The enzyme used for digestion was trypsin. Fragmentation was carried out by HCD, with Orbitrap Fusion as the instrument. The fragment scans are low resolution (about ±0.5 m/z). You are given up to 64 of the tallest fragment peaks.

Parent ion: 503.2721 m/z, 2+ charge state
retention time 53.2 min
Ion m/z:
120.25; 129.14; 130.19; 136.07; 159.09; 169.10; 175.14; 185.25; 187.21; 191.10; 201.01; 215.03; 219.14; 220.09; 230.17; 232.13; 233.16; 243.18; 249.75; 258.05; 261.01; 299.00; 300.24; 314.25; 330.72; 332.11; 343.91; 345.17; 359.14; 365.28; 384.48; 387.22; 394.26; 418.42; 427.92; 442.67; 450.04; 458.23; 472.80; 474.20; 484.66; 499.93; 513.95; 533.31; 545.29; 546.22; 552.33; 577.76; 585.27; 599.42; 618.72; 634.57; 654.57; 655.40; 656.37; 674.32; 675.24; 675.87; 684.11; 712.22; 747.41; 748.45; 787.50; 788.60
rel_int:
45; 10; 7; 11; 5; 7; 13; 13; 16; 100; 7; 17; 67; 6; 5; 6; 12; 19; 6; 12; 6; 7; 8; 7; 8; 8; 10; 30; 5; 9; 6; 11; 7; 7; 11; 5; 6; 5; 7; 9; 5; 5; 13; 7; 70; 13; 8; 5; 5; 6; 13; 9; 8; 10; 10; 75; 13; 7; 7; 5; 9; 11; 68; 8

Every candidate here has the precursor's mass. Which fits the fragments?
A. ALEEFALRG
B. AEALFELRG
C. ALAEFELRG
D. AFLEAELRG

D, AFLEAELRG.

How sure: high
Marked peaks: 232.13 [y2] | 345.17 [y3] | 474.20 [y4] | 545.29 [y5] | 674.32 [y6] | 787.50 [y7] | 394.26 [y7++] | 219.14 [b2] | 332.11 [b3] | 215.03 [y2-NH3] | 656.37 [y6-H2O] | 201.01 [b2-H2O] | 314.25 [b3-H2O] | 191.10 [a2] | 120.25 [F immonium] | 546.22 [y5 M+1] | 675.24 [y6 M+1] | 788.60 [y7 M+1]